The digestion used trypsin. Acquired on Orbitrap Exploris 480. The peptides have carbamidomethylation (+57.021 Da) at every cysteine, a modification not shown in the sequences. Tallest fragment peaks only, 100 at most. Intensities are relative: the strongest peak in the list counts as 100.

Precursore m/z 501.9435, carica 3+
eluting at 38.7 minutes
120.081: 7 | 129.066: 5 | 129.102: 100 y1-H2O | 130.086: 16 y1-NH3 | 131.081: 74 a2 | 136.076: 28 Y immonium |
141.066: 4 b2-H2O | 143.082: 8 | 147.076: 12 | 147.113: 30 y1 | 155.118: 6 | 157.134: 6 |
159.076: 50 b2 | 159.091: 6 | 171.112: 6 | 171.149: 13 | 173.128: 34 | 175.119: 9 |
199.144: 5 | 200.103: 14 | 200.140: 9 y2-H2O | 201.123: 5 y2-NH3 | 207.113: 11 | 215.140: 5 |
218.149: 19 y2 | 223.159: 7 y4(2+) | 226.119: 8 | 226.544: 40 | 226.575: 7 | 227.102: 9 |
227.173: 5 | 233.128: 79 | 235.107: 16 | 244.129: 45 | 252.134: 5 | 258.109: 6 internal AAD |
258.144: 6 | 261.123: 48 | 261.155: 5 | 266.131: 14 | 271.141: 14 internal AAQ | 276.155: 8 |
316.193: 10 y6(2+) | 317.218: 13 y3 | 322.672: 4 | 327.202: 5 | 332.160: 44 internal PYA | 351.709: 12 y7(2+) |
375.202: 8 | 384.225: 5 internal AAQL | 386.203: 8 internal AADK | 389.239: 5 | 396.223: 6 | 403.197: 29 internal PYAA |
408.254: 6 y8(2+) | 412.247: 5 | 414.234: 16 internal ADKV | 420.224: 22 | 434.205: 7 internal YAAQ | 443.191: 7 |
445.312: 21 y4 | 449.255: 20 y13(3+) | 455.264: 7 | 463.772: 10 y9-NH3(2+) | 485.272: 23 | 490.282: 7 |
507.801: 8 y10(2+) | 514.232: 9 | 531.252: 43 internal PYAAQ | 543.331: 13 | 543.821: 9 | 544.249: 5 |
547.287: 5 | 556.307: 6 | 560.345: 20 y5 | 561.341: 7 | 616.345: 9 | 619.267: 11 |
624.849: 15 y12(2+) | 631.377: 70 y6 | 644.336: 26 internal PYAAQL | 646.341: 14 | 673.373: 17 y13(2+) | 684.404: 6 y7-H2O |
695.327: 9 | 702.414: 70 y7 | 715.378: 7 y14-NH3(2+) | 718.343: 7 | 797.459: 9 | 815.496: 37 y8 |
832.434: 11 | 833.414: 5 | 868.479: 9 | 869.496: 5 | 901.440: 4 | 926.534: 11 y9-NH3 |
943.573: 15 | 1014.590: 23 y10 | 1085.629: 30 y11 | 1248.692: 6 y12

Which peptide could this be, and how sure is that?
1) GTPYAAQLAADKVAK (99%)